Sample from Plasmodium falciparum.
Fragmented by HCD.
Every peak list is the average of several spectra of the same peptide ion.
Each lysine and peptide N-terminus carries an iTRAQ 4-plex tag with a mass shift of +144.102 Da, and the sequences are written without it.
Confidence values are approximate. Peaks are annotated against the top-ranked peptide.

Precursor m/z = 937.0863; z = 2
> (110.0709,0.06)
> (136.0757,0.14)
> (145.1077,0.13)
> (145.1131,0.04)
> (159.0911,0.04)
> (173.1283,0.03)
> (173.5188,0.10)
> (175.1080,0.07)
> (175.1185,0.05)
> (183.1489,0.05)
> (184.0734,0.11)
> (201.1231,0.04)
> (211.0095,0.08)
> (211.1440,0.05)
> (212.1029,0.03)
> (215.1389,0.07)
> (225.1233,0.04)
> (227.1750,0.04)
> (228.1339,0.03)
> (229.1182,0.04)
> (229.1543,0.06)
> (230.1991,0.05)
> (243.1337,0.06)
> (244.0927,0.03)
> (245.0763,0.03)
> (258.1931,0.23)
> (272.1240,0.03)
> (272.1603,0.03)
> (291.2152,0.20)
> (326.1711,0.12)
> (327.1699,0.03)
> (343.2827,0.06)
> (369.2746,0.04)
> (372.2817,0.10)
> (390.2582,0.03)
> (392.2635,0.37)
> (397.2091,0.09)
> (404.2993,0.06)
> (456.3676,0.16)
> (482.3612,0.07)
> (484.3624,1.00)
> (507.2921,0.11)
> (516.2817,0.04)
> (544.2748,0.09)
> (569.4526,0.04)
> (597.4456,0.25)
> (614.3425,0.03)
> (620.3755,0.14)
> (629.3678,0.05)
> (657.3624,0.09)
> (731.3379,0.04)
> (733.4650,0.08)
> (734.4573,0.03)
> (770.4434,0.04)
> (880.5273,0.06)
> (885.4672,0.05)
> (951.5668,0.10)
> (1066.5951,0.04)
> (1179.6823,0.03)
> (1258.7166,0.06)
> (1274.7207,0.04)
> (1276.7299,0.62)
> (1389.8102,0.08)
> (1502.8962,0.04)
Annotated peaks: 291.2152 = y1 +K; 392.2635 = y2 +T; 507.2921 = y3 +D; 620.3755 = y4 +L; 733.4650 = y5 +L; 880.5273 = y6 +F; 951.5668 = y7 +A; 1066.5951 = y8 +D; 1179.6823 = y9 +L; 1276.7299 = y10 +P; 1389.8102 = y11 +I; 1502.8962 = y12 +I; 258.1931 = b1 +L; 484.3624 = b3 +II; 597.4456 = b4 +I; 1258.7166 = y10-H2O; 230.1991 = a1; 343.2827 = a2; 456.3676 = a3; 569.4526 = a4; 183.1489 = int(IP-CO); 201.1231 = int(LD-CO); 211.1440 = int(IP); 227.1750 = int(II); 229.1182 = int(LD); 326.1711 = int(PLD); 397.2091 = int(PLDA); 544.2748 = int(PLDAF); 657.3624 = int(PLDAFL); 145.1077 = tag ion; 327.1699 = int(PLD) 13C; 734.4573 = y5 13C
Rank 1: LIIIPLDAFLLDTK
Estimated probability: 99%
PTMs: only the fixed ones; Formula: C85[13C]6H153N17[15N]2O22; Cleavages seen: 13 of 13; Stretches of unproven order: none